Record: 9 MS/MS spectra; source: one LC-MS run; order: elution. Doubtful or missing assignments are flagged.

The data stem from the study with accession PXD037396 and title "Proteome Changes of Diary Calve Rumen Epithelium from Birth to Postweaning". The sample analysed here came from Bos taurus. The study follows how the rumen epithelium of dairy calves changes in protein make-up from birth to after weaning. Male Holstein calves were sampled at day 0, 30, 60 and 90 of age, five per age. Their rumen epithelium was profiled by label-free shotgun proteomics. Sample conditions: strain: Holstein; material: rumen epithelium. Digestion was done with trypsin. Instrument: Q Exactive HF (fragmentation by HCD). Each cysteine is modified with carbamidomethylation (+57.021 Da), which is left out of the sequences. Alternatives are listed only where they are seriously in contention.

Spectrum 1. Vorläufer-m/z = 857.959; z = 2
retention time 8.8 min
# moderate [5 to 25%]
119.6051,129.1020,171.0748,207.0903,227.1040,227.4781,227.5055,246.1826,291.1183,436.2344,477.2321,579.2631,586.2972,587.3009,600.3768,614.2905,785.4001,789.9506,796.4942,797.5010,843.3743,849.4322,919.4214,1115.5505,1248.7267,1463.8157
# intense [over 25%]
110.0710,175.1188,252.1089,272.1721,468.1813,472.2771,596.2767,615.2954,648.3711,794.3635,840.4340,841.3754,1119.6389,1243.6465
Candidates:
1. HNSEKPPEPVKPEVK (firm)
Monoisotopic mass: 1713.9050 Da
Backbone bonds with an ion: 7 of 14
What each peak is:
246.18 y2
472.28 y4
600.38 y5
796.49 y7
1119.64 y10
1463.82 y13
252.11 b2
468.18 b4
596.28 b5
919.42 b8
1115.55 b10
1243.65 b11
129.10 y1-H2O
579.26 b5-NH3
849.43 prec-NH3(2+)
227.10 internal PE
648.37 internal PPEPVK
110.07 imm(H)

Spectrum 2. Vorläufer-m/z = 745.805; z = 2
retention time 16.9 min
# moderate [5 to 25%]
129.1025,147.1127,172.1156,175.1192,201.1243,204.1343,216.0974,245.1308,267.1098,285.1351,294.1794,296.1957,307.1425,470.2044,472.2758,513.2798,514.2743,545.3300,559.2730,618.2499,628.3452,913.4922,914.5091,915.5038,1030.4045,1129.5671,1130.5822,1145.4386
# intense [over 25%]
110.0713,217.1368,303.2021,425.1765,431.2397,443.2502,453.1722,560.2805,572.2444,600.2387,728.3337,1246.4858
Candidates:
1. MLTDSENETYCK (firm)
Monoisotopic mass: 1489.6065 Da
Backbone bonds with an ion: 6 of 11
What each peak is:
147.11 y1
307.14 y2
470.20 y3
1030.40 y8
1145.44 y9
1246.49 y10
245.13 b2
129.10 y1-H2O
217.14 a2

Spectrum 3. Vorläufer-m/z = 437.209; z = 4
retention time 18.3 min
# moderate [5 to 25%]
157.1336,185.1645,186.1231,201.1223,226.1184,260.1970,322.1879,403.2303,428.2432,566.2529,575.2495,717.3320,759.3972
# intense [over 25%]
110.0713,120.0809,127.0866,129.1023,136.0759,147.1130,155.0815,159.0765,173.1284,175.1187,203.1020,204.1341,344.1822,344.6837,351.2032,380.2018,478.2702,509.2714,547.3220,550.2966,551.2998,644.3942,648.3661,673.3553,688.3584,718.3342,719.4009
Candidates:
1. QFNHTHICAGASAFGK (good)
Monoisotopic mass: 1744.8104 Da
Backbone bonds with an ion: 4 of 15
What each peak is:
147.11 y1
204.13 y2
351.20 y3
509.27 y5
129.10 y1-H2O
186.12 y2-H2O
575.25 b10-NH3(2+)
110.07 imm(H)
120.08 imm(F)

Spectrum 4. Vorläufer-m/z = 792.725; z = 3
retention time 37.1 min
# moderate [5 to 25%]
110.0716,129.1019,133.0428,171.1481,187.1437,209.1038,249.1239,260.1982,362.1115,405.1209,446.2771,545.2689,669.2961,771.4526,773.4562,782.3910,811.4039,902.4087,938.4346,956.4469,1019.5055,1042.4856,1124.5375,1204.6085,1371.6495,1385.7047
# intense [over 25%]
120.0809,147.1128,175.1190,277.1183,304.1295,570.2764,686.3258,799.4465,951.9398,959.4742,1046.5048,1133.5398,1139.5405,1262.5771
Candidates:
1. AHSLMELSSPALPSGSPHLDSSR (good)
Monoisotopic mass: 2375.1540 Da
Backbone bonds with an ion: 9 of 22
What each peak is:
175.12 y1
811.40 y7
1042.49 y10
1139.54 y11
570.28 y11(2+)
209.10 b2
669.30 b6
782.39 b7
956.45 b9
1124.54 b11
938.43 b9-H2O
110.07 imm(H)
Likely co-fragmented peptide: SSFESSCPQQWIK, 2+, precursor 792.36. Ions: y1 147.11, y2 260.20, y3 446.28, y6 799.45, y7 959.47, y8 1046.50, y9 1133.54, y10 1262.58

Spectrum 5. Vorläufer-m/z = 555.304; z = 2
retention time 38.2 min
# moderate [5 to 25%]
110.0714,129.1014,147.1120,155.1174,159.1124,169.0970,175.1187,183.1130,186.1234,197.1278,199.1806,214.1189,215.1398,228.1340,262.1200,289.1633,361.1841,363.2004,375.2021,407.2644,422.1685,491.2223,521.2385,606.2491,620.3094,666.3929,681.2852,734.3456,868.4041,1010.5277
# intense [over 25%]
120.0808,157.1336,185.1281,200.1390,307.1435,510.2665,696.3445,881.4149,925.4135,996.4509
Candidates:
1. VSAMQSVFLK (good)
Monoisotopic mass: 1108.5951 Da
Backbone bonds with an ion: 3 of 9
What each peak is:
147.11 y1
407.26 y3
1010.53 y9
129.10 y1-H2O
169.10 b2-H2O
159.11 a2
120.08 imm(F)
Likely co-fragmented peptide: LAGGDWFTSR, 2+, precursor 555.27. Ions: y1 175.12, b2 185.13, y3 363.20, y4 510.27, y5 696.34, y8 925.41, y9 996.45

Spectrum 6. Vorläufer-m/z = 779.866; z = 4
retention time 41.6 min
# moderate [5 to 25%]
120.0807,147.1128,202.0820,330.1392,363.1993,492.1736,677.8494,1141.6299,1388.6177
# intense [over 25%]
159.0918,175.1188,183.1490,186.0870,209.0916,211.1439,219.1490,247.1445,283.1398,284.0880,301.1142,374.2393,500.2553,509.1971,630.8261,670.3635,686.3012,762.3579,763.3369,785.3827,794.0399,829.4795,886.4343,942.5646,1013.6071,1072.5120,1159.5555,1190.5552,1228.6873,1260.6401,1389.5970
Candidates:
1. EPGQDPLPSWRPQPDGEASWTDAVHSTR (good)
Monoisotopic mass: 3115.4384 Da
Backbone bonds with an ion: 9 of 27
What each peak is:
175.12 y1
363.20 y3
500.26 y4
670.36 y6
785.38 y7
886.43 y8
1072.51 y9
1159.56 y10
1190.56 y21(2+)
794.04 y21(3+)
209.09 b2-H2O
509.20 b5-H2O
183.15 internal PL-CO
186.09 internal GQ
211.14 internal PL
283.14 internal PGQ
301.11 internal GQD
159.09 imm(W)

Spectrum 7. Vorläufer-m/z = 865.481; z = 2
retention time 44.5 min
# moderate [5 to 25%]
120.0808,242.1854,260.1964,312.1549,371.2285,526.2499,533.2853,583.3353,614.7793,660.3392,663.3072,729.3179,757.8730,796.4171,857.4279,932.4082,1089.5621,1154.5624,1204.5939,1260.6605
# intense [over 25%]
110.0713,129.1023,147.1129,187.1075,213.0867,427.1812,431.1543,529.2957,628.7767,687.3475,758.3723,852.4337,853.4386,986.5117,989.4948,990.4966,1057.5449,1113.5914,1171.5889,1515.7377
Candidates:
1. LKEVFPTAALMPGVEK (good)
Monoisotopic mass: 1728.9484 Da
Backbone bonds with an ion: 7 of 15
What each peak is:
147.11 y1
529.30 y5
660.34 y6
1113.59 y11
1260.66 y12
242.19 b2
371.23 b3
129.10 y1-H2O
120.08 imm(F)

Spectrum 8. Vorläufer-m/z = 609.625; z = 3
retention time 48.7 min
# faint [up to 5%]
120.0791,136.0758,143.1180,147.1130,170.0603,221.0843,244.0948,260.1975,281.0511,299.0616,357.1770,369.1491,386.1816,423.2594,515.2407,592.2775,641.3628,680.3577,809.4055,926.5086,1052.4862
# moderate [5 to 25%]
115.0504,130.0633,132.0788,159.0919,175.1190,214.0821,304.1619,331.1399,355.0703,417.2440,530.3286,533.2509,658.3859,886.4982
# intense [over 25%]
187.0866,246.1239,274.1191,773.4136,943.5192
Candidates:
1. QAWFIENEEQEYIK (good)
Monoisotopic mass: 1825.8523 Da
Backbone bonds with an ion: 8 of 13
What each peak is:
147.11 y1
260.20 y2
423.26 y3
680.36 y5
809.41 y6
1052.49 y8
386.18 b3
533.25 b4
369.15 b3-NH3
515.24 b4-H2O
120.08 imm(F)
136.08 imm(Y)
159.09 imm(W)
Likely co-fragmented peptide: SWGIDQIIER, 2+, precursor 608.82. Ions: y1 175.12, b2 274.12, y2 304.16, b3 331.14, y3 417.24, y4 530.33, y5 658.39, y6 773.41, y7 886.50, y8 943.52

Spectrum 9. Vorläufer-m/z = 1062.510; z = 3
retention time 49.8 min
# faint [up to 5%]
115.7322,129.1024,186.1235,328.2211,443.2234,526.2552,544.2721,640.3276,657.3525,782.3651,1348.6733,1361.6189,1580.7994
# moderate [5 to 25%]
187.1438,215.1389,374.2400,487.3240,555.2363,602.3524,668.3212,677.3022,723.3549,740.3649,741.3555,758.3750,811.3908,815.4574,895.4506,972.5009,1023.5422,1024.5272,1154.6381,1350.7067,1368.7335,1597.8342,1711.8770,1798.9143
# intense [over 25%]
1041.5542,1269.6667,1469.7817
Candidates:
1. FGTFHSPALEDADFDGKPMVLVAGQYSTGK (tentative)
What each peak is:
740.36 y7
811.39 y8
1023.54 y10
1350.71 y13
677.30 b6
129.10 y1-H2O
186.12 y2-H2O